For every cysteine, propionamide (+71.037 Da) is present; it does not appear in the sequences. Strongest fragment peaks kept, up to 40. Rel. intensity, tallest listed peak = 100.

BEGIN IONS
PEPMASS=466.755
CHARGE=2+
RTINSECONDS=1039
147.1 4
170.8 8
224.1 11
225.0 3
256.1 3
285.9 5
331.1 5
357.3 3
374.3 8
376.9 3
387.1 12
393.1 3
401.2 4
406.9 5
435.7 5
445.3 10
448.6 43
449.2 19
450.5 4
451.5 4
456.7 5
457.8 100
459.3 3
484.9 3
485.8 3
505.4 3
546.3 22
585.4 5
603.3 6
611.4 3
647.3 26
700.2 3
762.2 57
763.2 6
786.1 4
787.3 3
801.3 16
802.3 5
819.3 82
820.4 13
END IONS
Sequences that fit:
#1 IGDTTANLK, high, 99%
Monoisotopic mass: 931.4975 Da
Explained intensity: 70%
Bond coverage: 7 of 8
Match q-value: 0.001
Protein's organism: Desulfovibrio falkowii
Measured neutral mass: 931.495 Da
Peak labels: 147.1 = y1+, 170.8 = b2+, 285.9 = b3+, 374.3 = y3+, 387.1 = b4+, 445.3 = y4+, 457.8 = p-H2O++, 546.3 = y5+, 647.3 = y6+, 762.2 = y7+, 763.2 = y7+ isotope, 801.3 = y8-H2O+, 819.3 = y8+, 820.4 = y8+ isotope

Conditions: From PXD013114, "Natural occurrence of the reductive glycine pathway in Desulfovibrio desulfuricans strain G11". The origin of the sample is Desulfovibrio falkowii. Experimental condition: strain: G11 (DSM 7057); material: cells; medium: heterotrophic (acetate/H2/CO2/sulphate); time: late exponential phase. Proteins were subjected to digestion with trypsin. Measured on LTQ Orbitrap (CID). Fragments were measured at unit resolution, so match them within 0.5 m/z.